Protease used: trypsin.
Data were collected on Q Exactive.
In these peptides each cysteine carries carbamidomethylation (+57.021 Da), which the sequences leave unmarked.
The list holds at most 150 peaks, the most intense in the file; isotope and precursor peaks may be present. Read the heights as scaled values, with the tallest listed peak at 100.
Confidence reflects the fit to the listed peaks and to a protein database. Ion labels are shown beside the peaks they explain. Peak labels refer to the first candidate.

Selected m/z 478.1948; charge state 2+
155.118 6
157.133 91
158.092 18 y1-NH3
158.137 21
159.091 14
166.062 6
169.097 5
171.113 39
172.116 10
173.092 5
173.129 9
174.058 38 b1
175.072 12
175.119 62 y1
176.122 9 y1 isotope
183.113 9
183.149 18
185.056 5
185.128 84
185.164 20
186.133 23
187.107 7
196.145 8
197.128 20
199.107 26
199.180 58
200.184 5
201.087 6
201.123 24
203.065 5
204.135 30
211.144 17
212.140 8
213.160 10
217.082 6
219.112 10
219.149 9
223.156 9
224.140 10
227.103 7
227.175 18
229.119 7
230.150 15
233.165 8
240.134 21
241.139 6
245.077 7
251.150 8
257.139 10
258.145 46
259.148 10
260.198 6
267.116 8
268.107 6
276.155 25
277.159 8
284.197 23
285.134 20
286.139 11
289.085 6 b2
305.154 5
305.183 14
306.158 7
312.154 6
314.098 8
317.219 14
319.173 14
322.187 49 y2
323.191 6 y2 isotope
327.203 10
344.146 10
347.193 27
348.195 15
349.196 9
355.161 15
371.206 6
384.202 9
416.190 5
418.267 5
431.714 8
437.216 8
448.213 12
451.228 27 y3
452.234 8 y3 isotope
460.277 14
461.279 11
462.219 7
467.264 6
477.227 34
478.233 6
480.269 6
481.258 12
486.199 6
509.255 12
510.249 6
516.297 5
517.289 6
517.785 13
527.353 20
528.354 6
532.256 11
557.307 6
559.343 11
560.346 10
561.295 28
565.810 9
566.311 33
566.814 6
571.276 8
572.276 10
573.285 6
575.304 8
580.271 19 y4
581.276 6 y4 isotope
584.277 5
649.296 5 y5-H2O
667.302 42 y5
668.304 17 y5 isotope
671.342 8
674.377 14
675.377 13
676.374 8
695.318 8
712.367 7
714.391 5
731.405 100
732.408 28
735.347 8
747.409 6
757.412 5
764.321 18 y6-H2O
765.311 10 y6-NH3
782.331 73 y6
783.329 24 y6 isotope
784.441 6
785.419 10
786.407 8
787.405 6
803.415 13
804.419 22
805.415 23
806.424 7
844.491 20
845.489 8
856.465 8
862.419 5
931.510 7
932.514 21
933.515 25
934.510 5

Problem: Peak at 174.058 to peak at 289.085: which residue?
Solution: The two peaks differ by 115.027; this matches aspartate (D), residue mass 115.027.

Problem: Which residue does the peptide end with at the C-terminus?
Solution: It is arginine (R).

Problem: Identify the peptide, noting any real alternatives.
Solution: (+42.01)-MDSEEFR, probability 99%

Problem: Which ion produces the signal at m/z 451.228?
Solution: What appears at m/z 451.228 is y3, namely the last 3 residues (EFR), charge 1+.

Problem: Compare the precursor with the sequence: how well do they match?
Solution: The computed m/z is 478.1949; the error is therefore -0.3 ppm.

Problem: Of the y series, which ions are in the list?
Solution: y1, y2, y3, y4, y5 and y6.

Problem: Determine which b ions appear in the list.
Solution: b1 and b2.